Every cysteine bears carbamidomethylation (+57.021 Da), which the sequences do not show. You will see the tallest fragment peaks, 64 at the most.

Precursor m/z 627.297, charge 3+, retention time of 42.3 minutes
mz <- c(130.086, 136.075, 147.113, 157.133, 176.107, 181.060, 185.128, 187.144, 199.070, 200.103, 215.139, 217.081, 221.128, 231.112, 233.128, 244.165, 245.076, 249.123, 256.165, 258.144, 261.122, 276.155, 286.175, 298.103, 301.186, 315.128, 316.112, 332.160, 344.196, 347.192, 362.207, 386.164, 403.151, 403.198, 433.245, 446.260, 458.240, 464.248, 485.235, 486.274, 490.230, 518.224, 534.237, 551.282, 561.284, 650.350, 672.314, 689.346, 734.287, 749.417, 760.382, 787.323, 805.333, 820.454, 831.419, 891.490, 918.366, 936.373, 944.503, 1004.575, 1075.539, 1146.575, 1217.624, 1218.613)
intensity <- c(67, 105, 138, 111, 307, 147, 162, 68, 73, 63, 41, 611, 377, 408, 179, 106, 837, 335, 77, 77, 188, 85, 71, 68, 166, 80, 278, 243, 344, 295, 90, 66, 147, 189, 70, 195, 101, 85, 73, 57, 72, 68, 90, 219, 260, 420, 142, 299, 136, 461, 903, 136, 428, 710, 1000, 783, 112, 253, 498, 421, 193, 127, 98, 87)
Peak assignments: 147.113 -> y1, 276.155 -> y2, 347.192 -> y3, 446.260 -> y4, 561.284 -> y5, 689.346 -> y6, 760.382 -> y7, 831.419 -> y8, 944.503 -> y9, 1075.539 -> y10, 1146.575 -> y11, 1217.624 -> y12, 245.076 -> b2, 316.112 -> b3, 805.333 -> b8, 936.373 -> b9, 130.086 -> y1-NH3, 258.144 -> y2-H2O, 672.314 -> y6-NH3, 298.103 -> b3-H2O, 787.323 -> b8-H2O, 918.366 -> b9-H2O, 217.081 -> a2, 157.133 -> int LA-CO, 185.128 -> int LA, 200.103 -> int AQ, 233.128 -> int PY-CO, 256.165 -> int LAA, 261.122 -> int PY, 315.128 -> int AQD, 332.160 -> int PYA, 386.164 -> int AAQD, 403.198 -> int PYAA, 534.237 -> int PYAAM, 136.075 -> Imm-Y
Best hit: DEASPYAAMLAAQDVAEK (confident, 99%)
Monoisotopic mass: 1878.8669 Da
Cleavages seen: 14 of 17
Protein match: 40S ribosomal protein S14 (NEZAVI_LOCUS14656, A0A9P0HS18)
Residues: 67-84
Measured neutral mass: 1878.869 Da
Order taken from the database: D1-E2, S4-Y6
Further peaks fit a co-eluting peptide: FTLAAVVSYGPK (2+, m/z 626.85): 244.165 -> y2, 249.123 -> b2, 301.186 -> y3, 362.207 -> b3, 433.245 -> b4, 464.248 -> y4, 551.282 -> y5, 650.350 -> y6, 749.417 -> y7, 820.454 -> y8, 891.490 -> y9, 1004.575 -> y10

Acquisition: The biological source of the sample is Nezara viridula. Recorded for this sample: material: salivary glands; sex and stage: mature female; extract: soluble protein extract, trypsin digest. Proteins were cut into peptides with trypsin. Data acquired on Q Exactive Plus.